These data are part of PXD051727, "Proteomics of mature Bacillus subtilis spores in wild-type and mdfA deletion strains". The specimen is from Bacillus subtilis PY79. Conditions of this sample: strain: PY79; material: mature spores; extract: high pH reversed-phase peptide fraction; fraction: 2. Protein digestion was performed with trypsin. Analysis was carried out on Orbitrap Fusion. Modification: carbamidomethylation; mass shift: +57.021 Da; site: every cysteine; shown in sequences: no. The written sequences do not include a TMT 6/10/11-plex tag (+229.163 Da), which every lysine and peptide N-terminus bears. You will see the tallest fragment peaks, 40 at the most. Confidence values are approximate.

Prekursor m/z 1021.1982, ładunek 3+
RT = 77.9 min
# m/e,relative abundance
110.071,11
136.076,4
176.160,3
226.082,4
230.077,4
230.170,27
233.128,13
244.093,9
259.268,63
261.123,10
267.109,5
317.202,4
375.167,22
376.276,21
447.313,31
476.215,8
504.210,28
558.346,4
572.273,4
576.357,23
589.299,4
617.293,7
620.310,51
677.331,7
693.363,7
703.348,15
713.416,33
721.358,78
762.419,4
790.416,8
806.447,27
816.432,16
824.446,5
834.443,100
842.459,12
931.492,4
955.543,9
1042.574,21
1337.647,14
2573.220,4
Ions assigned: y1 +K (376.28), y2 +A (447.31), y3 +E (576.36), y4 +H (713.42), y5 +E (842.46), y6 +L (955.54), y7 +S (1042.57), b1 +S (317.20), b4 +TSD (620.31), b5 +T (721.36), b6 +I (834.44), b7 +P (931.49), b10 +YNE (1337.65), y3-H2O (558.35), y5-H2O (824.45), b5-H2O (703.35), b6-H2O (816.43), a5 (693.36), a6 (806.45), internal-NE-H2O (226.08), internal-ND (230.08), internal-PY-CO (233.13), internal-NE (244.09), internal-PY (261.12), internal-EH (267.11), internal-PYN (375.17), internal-PYNE (504.21), internal-PYNEI (617.29), imm(H) (110.07), imm(Y) (136.08), whole tag (230.17)
Shortlist: {"STSDTIPYNEILNDNISLEHEAK": 0.99}
Intensity explained: 85% | Protein: Iron-sulfur cluster assembly protein SufB (sufB, O32162) | Position in protein: 384-406 | Order not fixed by the main ion series: T2-D4, Y8-E10, I11-I16